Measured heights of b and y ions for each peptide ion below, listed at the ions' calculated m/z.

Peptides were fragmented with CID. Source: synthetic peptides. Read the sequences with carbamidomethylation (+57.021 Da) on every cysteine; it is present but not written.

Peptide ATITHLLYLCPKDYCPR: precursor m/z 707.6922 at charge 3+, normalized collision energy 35
216.605	1	y3++
272.172	10	y2
286.176	2	b3
298.136	1	y4++
319.187	2	b6++
355.650	2	y5++
387.224	7	b4
419.697	6	y6++
432.202	7	y3
457.261	5	b8++
468.224	22	y7++
524.283	13	b5
548.239	29	y8++
595.266	40	y4
604.781	14	y9++
637.367	25	b6
642.344	9	b11++
686.313	54	y10++
710.293	3	y5
742.855	90	y11++
750.451	14	b7
763.905	16	b13++
799.397	91	y12++
838.388	5	y6
845.437	1	b14++
867.926	100	y13++
913.514	10	b8
918.450	78	y14++
925.452	2	b15++
935.440	36	y7
973.979	4	b16++
974.992	28	y15++
1026.598	21	b9
1095.471	16	y8
1186.629	11	b10
1208.555	6	y9
1371.618	2	y10
1484.703	4	y11
1597.786	1	y12

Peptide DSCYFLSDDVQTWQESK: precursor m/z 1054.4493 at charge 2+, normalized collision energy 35
363.097	14	b3
363.187	14	y3
491.246	30	y4
503.254	1	y8++
526.160	6	b4
560.767	1	y9++
618.281	1	y10++
673.229	20	b5
677.325	43	y5
718.339	1	y12++
778.373	74	y6
786.313	38	b6
791.873	2	y13++
873.345	20	b7
873.404	20	y14++
906.432	70	y7
953.420	11	y15++
988.372	14	b8
1005.500	20	y8
1103.399	14	b9
1120.527	25	y9
1202.467	38	b10
1235.554	38	y10
1322.586	100	y11
1330.526	23	b11
1431.573	21	b12
1435.670	41	y12
1582.738	25	y13
1617.653	21	b13
1745.711	13	b14
1745.802	13	y14
1874.754	7	b15
1905.832	1	y15
1961.786	3	b16

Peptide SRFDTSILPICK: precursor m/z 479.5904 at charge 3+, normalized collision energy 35
147.113	1	y1
154.075	1	y2++
196.108	1	b3++
210.617	1	y3++
244.140	1	b2
259.144	17	y4++
304.145	1	b5++
307.143	2	y2
315.686	18	y5++
347.661	2	b6++
372.228	5	y6++
391.209	1	b3
404.203	22	b7++
415.744	3	y7++
420.228	3	y3
460.745	67	b8++
466.268	1	y8++
506.236	1	b4
509.272	1	b9++
517.280	100	y4
523.781	1	y9++
565.814	1	b10++
597.315	1	y10++
607.283	2	b5
630.364	25	y5
645.829	3	b11++
675.366	1	y11++
694.315	7	b6
743.448	3	y6
807.400	25	b7
830.480	1	y7
920.484	6	b8

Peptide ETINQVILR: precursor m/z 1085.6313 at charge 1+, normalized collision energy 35
344.182	1	b3
401.287	5	y3
458.225	4	b4
500.355	8	y4
586.283	8	b5
628.414	10	y5
685.352	11	b6
742.457	9	y6
798.436	9	b7
855.541	8	y7
911.520	4	b8
956.589	100	y8

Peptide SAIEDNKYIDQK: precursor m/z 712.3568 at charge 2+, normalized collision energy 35
272.160	3	b3
275.171	29	y2
390.198	13	y3
397.724	1	y6++
401.203	2	b4
454.745	2	y7++
461.219	1	b8++
503.282	9	y4
512.259	2	y8++
516.230	5	b5
575.275	1	b10++
576.780	12	y9++
630.273	3	b6
633.322	18	y10++
639.304	1	b11++
666.346	20	y5
668.841	3	y11++
758.368	4	b7
794.441	6	y6
908.484	21	y7
921.431	12	b8
1023.511	19	y8
1034.515	19	b9
1149.542	100	b10
1152.553	19	y9
1265.637	3	y10
1277.601	8	b11
1336.674	1	y11

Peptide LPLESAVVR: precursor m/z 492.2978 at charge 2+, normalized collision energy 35
175.119	2	y1
211.144	8	b2
274.187	2	y2
324.228	3	b3
373.256	3	y3
387.229	4	y7++
435.756	100	y8++
444.293	5	y4
453.271	9	b4
531.325	19	y5
540.303	2	b5
611.340	1	b6
660.367	19	y6
710.408	1	b7
773.452	26	y7
809.477	2	b8
870.504	5	y8